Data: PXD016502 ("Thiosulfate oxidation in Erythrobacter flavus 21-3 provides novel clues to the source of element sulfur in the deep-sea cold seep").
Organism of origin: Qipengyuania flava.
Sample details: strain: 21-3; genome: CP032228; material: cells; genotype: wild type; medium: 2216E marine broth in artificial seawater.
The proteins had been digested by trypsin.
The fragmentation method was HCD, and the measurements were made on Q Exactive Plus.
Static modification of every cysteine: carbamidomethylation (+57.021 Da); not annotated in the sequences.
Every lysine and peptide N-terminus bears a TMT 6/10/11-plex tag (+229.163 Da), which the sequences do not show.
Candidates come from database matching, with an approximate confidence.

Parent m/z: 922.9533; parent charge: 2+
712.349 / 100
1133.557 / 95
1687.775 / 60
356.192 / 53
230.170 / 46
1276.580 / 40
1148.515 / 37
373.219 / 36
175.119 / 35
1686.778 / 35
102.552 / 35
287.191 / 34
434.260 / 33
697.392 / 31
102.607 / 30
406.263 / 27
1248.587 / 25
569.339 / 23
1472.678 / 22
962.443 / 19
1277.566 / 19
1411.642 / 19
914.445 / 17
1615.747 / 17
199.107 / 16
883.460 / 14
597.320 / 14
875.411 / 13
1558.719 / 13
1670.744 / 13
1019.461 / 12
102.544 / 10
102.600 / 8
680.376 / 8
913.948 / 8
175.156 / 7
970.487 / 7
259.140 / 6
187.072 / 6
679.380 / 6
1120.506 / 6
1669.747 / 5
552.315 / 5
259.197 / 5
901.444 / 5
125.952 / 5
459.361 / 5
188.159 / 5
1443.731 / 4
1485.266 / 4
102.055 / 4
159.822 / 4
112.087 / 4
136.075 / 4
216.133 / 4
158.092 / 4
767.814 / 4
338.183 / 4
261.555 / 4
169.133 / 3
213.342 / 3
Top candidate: GFYDYSGEQPVPTR
Match probability: 99%
Theoretical neutral mass: 1843.8944 Da
Share of listed intensity explained: 74%
Backbone bonds with an ion: 11 of 13
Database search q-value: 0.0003
Observed mass: 1843.892 Da
Residues whose order the peaks leave open: P10-V11, P12-T13
Explained peaks: {"102.055": "Imm-E", "112.087": "Imm-R-NH3", "136.075": "Imm-Y", "158.092": "y_1-NH3", "175.119": "y_1", "187.072": "internal GE", "199.107": "internal PT", "230.170": "whole tag", "259.140": "y_2-NH3", "259.197": "a_1", "287.191": "b_1", "356.192": "y_3-NH3", "373.219": "y_3", "406.263": "a_2", "434.260": "b_2", "552.315": "y_5-NH3", "569.339": "y_5", "597.320": "b_3", "679.380": "y_6-H2O", "680.376": "y_6-NH3", "697.392": "y_6", "712.349": "b_4", "875.411": "b_5", "883.460": "y_8", "913.948": "precursor-H2O++", "914.445": "precursor-NH3++", "962.443": "b_6", "970.487": "y_9", "1019.461": "b_7", "1120.506": "a_8", "1133.557": "y_10", "1148.515": "b_8", "1248.587": "y_11", "1276.580": "b_9", "1411.642": "y_12", "1472.678": "b_11", "1558.719": "y_13"}